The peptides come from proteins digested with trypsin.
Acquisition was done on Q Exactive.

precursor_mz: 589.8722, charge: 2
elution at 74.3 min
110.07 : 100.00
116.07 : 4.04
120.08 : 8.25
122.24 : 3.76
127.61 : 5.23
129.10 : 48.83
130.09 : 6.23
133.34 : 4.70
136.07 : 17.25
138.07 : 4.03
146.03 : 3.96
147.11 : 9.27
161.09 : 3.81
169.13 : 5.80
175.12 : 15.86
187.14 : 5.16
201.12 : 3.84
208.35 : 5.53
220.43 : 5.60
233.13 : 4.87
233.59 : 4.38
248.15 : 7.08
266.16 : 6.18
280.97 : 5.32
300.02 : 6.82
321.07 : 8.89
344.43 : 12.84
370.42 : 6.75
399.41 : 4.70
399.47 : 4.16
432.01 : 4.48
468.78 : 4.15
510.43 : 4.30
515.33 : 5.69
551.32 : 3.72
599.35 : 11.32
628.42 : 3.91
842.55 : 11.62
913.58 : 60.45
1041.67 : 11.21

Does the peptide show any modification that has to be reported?
Negative.

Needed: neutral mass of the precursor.
Evaluating 2 × (m/z − 1.00728) gives 1177.730 Da.

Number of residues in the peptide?
11 amino acid residues.

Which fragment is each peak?
175.12 -> y1 +R | 515.33 -> y5 | 628.42 -> y6 +L | 842.55 -> y8 +TL | 913.58 -> y9 +A | 1041.67 -> y10 +K | 266.16 -> b2 +HK | 551.32 -> b5 +ATL | 248.15 -> b2-H2O | 110.07 -> Imm-H

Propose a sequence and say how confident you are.
HKATLLGLGLR (prob. 99%)

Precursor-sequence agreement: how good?
Calculated m/z 589.8720 implies an error of +0.3 ppm.